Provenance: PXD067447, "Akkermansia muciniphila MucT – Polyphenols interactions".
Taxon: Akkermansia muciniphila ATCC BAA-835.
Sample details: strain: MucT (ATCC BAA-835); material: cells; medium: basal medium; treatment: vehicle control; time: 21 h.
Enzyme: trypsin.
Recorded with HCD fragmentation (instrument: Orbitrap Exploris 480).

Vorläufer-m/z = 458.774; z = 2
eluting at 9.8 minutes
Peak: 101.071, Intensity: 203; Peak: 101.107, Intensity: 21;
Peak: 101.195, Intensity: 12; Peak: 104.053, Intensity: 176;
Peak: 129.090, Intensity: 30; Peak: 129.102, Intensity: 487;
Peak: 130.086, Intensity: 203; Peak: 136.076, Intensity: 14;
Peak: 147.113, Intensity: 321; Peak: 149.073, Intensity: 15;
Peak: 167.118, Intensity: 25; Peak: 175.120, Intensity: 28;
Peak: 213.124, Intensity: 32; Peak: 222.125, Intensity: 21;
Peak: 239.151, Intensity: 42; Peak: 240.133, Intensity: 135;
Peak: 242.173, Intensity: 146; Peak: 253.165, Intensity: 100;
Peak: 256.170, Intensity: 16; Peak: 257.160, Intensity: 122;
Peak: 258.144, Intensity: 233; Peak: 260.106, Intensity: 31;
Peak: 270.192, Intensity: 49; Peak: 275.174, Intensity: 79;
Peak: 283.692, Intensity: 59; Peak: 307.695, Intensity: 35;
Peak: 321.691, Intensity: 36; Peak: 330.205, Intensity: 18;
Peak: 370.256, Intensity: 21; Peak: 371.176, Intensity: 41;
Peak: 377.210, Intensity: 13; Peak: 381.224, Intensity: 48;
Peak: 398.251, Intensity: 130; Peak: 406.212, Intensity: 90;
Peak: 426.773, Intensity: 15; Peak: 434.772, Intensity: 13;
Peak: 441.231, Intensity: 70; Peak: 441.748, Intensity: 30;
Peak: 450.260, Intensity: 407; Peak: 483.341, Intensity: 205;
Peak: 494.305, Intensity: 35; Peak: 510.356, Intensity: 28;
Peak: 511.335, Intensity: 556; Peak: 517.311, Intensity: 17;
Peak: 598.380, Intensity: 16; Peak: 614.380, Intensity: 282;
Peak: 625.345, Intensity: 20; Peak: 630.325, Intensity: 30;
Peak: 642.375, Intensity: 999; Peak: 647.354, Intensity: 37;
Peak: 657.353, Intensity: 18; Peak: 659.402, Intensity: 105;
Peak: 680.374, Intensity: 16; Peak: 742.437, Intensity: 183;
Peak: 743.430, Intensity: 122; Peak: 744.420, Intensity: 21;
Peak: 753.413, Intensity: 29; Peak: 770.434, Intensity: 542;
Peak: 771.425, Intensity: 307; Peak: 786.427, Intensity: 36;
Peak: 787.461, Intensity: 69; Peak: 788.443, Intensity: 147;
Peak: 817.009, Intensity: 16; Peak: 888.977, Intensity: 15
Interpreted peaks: y1+ = 147.113 | y2+ = 275.174 | y3+ = 406.212 | y5+ = 647.354 | b2+ = 270.192 | b3+ = 398.251 | b4+ = 511.335 | b4++ = 256.170 | b5+ = 642.375 | b5++ = 321.691 | b6+ = 770.434 | y1-H2O+ = 129.102 | y1-NH3+ = 130.086 | y2-H2O+ = 257.160 | y2-NH3+ = 258.144 | y5-NH3+ = 630.325 | y6-NH3+ = 786.427 | b2-NH3+ = 253.165 | b3-NH3+ = 381.224 | b4-NH3+ = 494.305 | b5-NH3+ = 625.345 | b6-NH3+ = 753.413 | b6-NH3++ = 377.210 | a3+ = 370.256 | a4+ = 483.341 | a5+ = 614.380 | a6+ = 742.437 | precursor-NH3++ = 450.260 | int(MQ) = 260.106 | immonium Q = 101.071 | immonium K = 101.107 | immonium M = 104.053
Candidates:
1) LRQIMQK | 99%
Mods: none
Calculated mass: 915.5324 Da
Bonds covered: 5 of 6
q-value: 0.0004
Source protein: Ribonuclease G (Amuc_0541, B2UP09)
Location: 165-171
Species: Akkermansia muciniphila
Measured neutral mass: 915.533 Da
Stretches of unproven order: L1-R2